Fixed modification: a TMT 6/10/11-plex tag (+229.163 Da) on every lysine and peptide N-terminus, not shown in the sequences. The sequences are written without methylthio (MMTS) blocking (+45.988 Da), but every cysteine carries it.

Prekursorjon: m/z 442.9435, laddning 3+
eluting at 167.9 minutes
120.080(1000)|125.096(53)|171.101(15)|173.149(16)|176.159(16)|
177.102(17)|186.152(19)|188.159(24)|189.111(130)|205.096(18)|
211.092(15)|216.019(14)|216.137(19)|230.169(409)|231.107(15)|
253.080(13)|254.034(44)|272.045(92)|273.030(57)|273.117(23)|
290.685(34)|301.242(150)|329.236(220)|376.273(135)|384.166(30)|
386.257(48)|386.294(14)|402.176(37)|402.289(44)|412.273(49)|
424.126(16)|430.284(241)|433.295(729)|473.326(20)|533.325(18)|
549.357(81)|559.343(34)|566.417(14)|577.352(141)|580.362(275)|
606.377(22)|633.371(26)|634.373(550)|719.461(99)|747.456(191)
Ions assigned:
immonium F 120.080
int. FG-28 177.102
int. FG 205.096
cleaved tag 230.169
y3^2 290.685
a1 301.242
b1 329.236
y1 376.273
a2 402.289
b2-18 412.273
b2 430.284
y2 433.295
a3 549.357
b3-18 559.343
b3 577.352
y3 580.362
a4 606.377
b4 634.373
a5 719.461
b5 747.456
Peptide: VTFGLFGK
Estimated probability: 99%
Mods: only the fixed ones | Precursor error: -2.0 ppm | Share of listed intensity explained: 85% | Bond coverage: 7 of 7 | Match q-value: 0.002 | Source protein: Peptidyl-prolyl cis-trans isomerase B (Ppib, P24368) | Protein positions: 60-67 | Species: Rattus norvegicus | Measured neutral mass: 1325.809 Da | Stretches of unproven order: none

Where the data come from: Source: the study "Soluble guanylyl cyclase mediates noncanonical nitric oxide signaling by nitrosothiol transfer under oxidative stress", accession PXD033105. Organisms in this study: Mus musculus and Rattus norvegicus. The peptides come from proteins digested with trypsin. Spectra were acquired on Q Exactive HF.